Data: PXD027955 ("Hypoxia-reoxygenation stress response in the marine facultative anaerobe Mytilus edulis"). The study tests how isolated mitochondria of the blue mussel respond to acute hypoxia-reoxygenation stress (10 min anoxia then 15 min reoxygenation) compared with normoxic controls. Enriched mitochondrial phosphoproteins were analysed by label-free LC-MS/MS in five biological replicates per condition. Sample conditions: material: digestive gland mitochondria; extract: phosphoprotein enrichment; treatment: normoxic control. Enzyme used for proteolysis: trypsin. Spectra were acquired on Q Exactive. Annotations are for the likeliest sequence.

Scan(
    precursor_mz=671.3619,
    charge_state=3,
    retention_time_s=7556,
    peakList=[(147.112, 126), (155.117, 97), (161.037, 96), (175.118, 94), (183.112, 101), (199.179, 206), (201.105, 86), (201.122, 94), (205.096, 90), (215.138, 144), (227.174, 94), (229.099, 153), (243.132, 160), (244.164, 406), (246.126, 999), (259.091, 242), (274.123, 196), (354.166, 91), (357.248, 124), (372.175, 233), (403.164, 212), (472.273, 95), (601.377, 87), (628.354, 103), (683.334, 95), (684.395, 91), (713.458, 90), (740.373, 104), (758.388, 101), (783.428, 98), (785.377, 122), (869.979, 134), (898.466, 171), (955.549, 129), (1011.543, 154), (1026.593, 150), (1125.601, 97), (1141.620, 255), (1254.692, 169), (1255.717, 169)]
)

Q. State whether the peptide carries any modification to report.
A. Yes, modified as follows: carbamidomethylation on C1.

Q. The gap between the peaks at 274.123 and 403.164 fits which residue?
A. A difference of 129.041 is observed; it matches glutamate (E), residue mass 129.043.

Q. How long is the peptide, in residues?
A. The peptide is 17 residues long.

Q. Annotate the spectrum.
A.
147.11 → y1
244.16 → y2
357.25 → y3
472.27 → y4
713.46 → y6
955.55 → y8
1026.59 → y9
1141.62 → y10
1254.69 → y11
684.40 → y12 2+
869.98 → y15 2+
274.12 → b2
403.16 → b3
740.37 → b6-H2O
246.13 → a2
199.18 → internal LL-CO
215.14 → internal LE-CO
227.17 → internal LL
243.13 → internal LE
259.09 → internal EE
354.17 → internal LEE-H2O
372.18 → internal LEE

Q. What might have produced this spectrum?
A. C[+57.0215]LEELLLDANQLKDLPK, 99%